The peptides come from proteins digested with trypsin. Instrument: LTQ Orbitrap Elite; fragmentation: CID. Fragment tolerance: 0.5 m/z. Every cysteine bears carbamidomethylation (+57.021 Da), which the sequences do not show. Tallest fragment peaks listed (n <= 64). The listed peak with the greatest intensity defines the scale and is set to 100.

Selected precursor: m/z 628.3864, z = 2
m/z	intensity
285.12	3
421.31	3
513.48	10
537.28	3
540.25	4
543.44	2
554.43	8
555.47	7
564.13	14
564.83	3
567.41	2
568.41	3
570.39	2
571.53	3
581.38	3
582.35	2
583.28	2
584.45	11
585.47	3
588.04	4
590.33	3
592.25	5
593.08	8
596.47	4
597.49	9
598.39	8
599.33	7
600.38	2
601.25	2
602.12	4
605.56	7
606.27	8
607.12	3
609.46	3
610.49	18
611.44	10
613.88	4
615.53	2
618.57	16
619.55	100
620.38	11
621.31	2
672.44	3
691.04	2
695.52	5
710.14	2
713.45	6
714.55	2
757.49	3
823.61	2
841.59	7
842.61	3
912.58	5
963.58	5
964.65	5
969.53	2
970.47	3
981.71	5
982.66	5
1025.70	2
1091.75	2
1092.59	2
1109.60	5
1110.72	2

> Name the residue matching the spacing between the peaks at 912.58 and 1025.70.
The gap is 113.12, which matches leucine or isoleucine (L/I), residue mass 113.08.

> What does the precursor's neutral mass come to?
1254.758 Da, i.e. (m/z − 1.00728) × 2.

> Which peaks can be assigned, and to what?
421.31 y7^2; 513.48 y9^2; 543.44 b5; 564.13 y10^2; 567.41 y5-17; 584.45 y5; 585.47 y5 13C; 619.55 prec-18^2; 672.44 b6; 695.52 y6-18; 713.45 y6; 714.55 y6 13C; 823.61 y7-18; 841.59 y7; 842.61 y7 13C; 912.58 y8; 963.58 b9-18; 964.65 b9-17; 981.71 b9; 1025.70 y9; 1091.75 b10-18; 1109.60 b10; 1110.72 b10 13C

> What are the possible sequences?
ETLAKEPLVKK (almost certain, 99%)

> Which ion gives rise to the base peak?
m/z 619.55 is prec-18^2: the whole peptide after loss of water.

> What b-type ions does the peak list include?
b5, b6, b9 and b10.

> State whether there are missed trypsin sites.
2 (after K5 and K10).

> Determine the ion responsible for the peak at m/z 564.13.
The peak at m/z 564.13 comes from y10^2, that is, the last 10 residues (TLAKEPLVKK), charge 2+.